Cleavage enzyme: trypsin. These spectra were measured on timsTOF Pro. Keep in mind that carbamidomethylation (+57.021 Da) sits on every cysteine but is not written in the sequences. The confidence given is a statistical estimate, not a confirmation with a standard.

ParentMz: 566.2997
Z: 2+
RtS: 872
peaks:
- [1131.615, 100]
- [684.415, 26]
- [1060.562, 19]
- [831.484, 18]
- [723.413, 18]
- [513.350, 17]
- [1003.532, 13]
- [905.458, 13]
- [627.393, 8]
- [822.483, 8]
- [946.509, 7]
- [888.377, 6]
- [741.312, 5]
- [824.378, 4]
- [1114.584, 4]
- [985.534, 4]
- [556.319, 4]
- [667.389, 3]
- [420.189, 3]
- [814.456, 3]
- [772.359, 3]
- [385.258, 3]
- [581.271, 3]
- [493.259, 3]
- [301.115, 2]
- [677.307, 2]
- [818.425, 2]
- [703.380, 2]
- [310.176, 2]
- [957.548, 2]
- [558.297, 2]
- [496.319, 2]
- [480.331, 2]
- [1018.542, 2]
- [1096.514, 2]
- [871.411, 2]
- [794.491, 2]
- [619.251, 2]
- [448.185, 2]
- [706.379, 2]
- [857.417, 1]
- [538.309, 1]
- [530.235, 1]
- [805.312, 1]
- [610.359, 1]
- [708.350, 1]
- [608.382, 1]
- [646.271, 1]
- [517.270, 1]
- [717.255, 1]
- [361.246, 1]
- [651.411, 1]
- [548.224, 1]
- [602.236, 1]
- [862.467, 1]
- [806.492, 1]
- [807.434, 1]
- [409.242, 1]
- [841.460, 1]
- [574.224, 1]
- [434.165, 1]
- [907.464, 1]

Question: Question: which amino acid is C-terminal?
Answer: K, that is, lysine.

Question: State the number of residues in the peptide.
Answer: 11 amino acid residues.

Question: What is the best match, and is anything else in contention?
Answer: AGGDFGNPLRK
Certainty: 0.99
Close rivals: nothing close

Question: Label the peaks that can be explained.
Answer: 301.12 is b4 | 420.19 is a5 | 434.17 is int DFGN | 448.19 is b5 | 493.26 is y9-H2O²⁺ | 496.32 is y4-NH3 | 513.35 is y4 | 619.25 is b7 | 627.39 is y5 | 667.39 is y6-NH3 | 684.42 is y6 | 814.46 is y7-NH3 | 831.48 is y7 | 946.51 is y8 | 985.53 is y9-H2O | 1003.53 is y9 | 1060.56 is y10

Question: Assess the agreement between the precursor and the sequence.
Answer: The error is +1.4 ppm relative to the theoretical m/z of 566.2989.